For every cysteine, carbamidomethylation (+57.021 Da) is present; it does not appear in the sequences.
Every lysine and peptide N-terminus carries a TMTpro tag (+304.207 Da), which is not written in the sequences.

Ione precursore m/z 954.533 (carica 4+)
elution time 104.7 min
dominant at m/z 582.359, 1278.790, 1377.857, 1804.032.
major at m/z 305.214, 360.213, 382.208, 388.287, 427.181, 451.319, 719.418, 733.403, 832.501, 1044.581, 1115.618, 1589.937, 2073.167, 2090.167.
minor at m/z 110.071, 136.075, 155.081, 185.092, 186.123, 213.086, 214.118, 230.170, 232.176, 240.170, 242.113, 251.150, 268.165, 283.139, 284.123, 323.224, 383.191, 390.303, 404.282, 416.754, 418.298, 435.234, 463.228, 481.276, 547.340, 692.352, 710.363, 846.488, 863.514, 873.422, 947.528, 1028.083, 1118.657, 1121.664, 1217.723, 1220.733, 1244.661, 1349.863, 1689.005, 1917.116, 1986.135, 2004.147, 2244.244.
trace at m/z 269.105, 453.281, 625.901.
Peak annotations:
ion	m/z
imm. H	110.071
internal PG	155.081
internal SP	185.092
internal NV-CO	186.123
internal PD	213.086
internal NV	214.118
internal SPG	242.113
internal IH	251.150
internal PGI	268.165
internal HM	269.105
internal APD	284.123
tag ion	305.214
y3 2+	360.213
internal PGIN	382.208
a1	390.303
y4 2+	416.754
b1	418.298
internal PDVD	427.181
y1	451.319
internal PDIH	463.228
internal PGINV	481.276
b2	547.340
y2	582.359
y3	719.418
b4	733.403
y4	832.501
b5	846.488
y5	947.528
y6	1044.581
y7	1115.618
y8	1244.661
b6	1278.790
a7	1349.863
b7	1377.857
b9	1589.937
b10	1689.005
b11	1804.032
b12	1917.116
b13-H2O	1986.135
b13	2004.147
b14-H2O	2073.167
Best match: LEGEIKVPDVDISSPGINVEAPDIHMK [0.99]
PTMs: only the fixed ones
Molecular formula: C151[13C]21H283N35[15N]6O52S
Cleavages seen: 19 of 26
Protein: AHNAK nucleoprotein (Ahnak, E9Q616)
Precursor neutral mass: 3814.103 Da
Order not fixed by the main ion series: G3-E4, P8-D9, S14-V19

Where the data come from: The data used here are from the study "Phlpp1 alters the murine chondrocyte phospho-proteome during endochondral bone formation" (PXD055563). The specimen is from Mus musculus. The sample: material: chondrocytes; extract: total protein (unenriched); fraction: 02. Enzymatic digestion was performed using trypsin. Mass spectrometer: Orbitrap Fusion Lumos.